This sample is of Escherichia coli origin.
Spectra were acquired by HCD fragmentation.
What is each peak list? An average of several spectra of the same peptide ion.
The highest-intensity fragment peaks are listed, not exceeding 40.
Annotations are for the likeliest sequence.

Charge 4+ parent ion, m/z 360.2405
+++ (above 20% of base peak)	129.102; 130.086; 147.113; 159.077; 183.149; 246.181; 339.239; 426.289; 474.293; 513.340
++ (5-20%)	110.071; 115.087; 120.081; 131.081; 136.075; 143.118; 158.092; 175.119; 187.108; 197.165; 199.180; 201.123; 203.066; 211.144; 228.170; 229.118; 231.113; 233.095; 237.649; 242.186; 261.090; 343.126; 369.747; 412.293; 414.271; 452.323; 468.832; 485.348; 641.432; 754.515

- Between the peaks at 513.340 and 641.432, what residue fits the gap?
  Difference 128.092, in line with lysine (K) (residue mass 128.095).

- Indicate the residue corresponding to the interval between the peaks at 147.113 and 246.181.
  The residue matching the gap of 99.068 is valine (V), residue mass 99.068.

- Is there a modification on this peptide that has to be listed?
  No, there is none to report.

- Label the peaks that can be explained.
  147.113: y1
246.181: y2
474.293: y4
237.649: y4²⁺
242.186: b2
414.271: b4
513.340: b5
641.432: b6
369.747: b7²⁺
426.289: b8²⁺
129.102: y1-H2O
130.086: y1-NH3
228.170: y2-H2O
485.348: a5
339.239: internal KPI
452.323: internal KPII

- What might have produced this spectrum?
  KLTAVKPIIIDVK
Confidence in the match: 0.99

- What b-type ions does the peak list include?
  b2, b4, b5, b6, b7 and b8.